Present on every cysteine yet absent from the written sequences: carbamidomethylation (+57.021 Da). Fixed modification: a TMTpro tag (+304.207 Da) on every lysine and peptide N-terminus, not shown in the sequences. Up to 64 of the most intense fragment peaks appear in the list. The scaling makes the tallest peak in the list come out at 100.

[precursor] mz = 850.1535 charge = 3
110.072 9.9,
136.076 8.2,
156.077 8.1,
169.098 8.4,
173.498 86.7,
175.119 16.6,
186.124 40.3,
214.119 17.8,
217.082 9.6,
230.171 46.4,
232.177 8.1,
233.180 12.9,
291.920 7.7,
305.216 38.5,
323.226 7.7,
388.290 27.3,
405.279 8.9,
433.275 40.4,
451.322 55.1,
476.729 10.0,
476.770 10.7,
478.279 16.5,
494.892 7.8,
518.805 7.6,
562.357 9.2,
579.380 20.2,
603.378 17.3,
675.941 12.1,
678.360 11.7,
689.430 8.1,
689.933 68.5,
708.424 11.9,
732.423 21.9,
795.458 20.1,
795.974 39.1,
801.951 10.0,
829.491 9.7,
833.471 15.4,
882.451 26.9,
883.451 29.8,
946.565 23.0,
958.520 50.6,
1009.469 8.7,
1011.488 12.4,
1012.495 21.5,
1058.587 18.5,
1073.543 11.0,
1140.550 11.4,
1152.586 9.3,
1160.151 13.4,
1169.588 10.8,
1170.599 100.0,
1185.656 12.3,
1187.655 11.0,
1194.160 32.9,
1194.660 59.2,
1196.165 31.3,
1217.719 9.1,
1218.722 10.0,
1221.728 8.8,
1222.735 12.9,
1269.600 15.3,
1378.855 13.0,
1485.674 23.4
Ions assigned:
| m/z | ion |
|---|---|
| 451.322 | y1 |
| 579.380 | y2 |
| 708.424 | y3 |
| 795.458 | y4 |
| 958.520 | y5 |
| 1073.543 | y6 |
| 1170.599 | y7 |
| 801.951 | y8^2+ |
| 1058.587 | y13^2+ |
| 433.275 | b1 |
| 603.378 | b3 |
| 732.423 | b4 |
| 833.471 | b5 |
| 946.565 | b6 |
| 1378.855 | b7 |
| 689.933 | b7^2+ |
| 795.974 | b9^2+ |
| 562.357 | y2-NH3 |
| 1152.586 | y7-H2O |
| 405.279 | a1 |
| 217.082 | int. SE |
| 136.076 | immonium Y |
| 305.216 | tag ion |
Peptide: QGLETLKPDYSEQK
ID confidence: very strong
Alternative assignments: none in contention
Modified residues: only the fixed ones; Chemical formula: C95[13C]21H189N21[15N]6O35; Calculated monoisotopic mass: 2547.4366 Da; Error: +0.8 ppm; Explained intensity: 45%; Protein match: FMR1-interacting protein NUFIP2 (Nufip2, Q5F2E7); Stretches of unproven order: G2-L3

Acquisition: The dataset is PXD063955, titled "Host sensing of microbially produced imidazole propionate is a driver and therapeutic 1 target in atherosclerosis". The biological material was derived from Mus musculus. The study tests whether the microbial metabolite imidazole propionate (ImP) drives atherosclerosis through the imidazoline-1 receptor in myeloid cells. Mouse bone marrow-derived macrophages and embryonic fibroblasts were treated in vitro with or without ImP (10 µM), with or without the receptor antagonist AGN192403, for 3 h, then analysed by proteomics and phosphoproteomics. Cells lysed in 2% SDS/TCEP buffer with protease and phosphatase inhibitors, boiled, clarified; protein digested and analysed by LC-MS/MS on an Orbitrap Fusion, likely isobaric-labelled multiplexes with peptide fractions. Digestion enzyme: trypsin. Run on Orbitrap Fusion, fragmented with HCD.